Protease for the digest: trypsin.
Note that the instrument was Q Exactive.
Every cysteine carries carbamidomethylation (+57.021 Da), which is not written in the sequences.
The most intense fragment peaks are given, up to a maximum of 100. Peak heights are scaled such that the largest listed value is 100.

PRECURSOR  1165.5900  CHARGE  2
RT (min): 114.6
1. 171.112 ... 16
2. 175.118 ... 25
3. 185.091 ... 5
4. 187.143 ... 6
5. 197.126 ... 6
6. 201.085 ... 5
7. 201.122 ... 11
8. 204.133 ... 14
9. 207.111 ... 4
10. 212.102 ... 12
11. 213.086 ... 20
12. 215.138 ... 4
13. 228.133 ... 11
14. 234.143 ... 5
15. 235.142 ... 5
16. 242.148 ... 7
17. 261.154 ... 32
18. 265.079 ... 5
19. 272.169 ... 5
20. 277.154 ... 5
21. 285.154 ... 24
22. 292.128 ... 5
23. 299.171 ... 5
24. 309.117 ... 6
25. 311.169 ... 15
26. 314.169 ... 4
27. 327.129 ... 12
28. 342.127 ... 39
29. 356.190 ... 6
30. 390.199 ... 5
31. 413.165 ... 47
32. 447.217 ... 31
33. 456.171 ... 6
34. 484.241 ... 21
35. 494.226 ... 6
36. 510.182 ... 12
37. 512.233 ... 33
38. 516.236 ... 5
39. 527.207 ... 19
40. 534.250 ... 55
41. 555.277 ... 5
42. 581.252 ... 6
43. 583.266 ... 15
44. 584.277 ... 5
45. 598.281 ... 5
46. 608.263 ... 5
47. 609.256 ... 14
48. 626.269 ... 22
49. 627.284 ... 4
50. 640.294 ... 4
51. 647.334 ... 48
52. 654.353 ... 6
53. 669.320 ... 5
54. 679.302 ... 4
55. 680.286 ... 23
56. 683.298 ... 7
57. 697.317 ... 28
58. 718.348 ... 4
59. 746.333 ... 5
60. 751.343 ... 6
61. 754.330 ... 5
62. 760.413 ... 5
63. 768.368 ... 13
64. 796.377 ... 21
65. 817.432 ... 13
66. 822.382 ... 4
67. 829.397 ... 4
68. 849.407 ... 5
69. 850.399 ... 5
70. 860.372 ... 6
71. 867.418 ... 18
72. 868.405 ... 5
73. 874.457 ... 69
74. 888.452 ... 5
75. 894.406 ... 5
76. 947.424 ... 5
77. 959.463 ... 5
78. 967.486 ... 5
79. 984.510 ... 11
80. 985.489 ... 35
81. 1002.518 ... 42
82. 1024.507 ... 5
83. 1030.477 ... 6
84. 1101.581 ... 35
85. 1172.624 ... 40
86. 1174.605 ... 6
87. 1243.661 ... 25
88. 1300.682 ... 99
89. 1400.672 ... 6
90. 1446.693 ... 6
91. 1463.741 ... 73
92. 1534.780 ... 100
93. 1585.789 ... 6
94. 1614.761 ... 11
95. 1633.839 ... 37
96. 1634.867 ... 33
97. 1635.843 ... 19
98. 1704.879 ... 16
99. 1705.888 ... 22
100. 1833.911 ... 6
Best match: GINPDEAVAYGAAVQGGILSGEGGK
Match confidence: near certain
Calculated mass: 2329.1550 Da
Mass error: +4.5 ppm
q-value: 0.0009
Residues whose order the peaks leave open: G1-I2, P4-D5, G24-K25
Peaks accounted for: 171.112 b2, 185.091 PD-CO internal, 201.085 EA internal, 201.122 LS internal, 204.133 y2, 212.102 NP internal, 213.086 PD internal, 228.133 IN internal, 242.148 AVA internal, 261.154 y3, 285.154 b3, 292.128 AYG internal, 299.171 AVQ internal, 327.129 NPD internal, 342.127 PDE internal, 356.190 AVQG internal, 390.199 y4, 413.165 PDEA internal, 447.217 y5, 456.171 NPDE internal, 512.233 PDEAV internal, 516.236 y6-H2O, 534.250 y6, 583.266 PDEAVA internal, 598.281 a6, 608.263 b6-H2O, 609.256 b6-NH3, 626.269 b6, 647.334 y7, 669.320 a7, 679.302 b7-H2O, 680.286 b7-NH3, 697.317 b7, 760.413 y8, 796.377 b8, 817.432 y9, 849.407 b9-H2O, 850.399 b9-NH3, 867.418 b9, 874.457 y10, 984.510 y11-H2O, 985.489 y11-NH3, 1002.518 y11, 1030.477 b10, 1101.581 y12, 1172.624 y13, 1243.661 y14, 1300.682 y15, 1446.693 y16-NH3, 1463.741 y16, 1534.780 y17, 1633.839 y18, 1704.879 y19, 1705.888 y19 13C, 1833.911 y20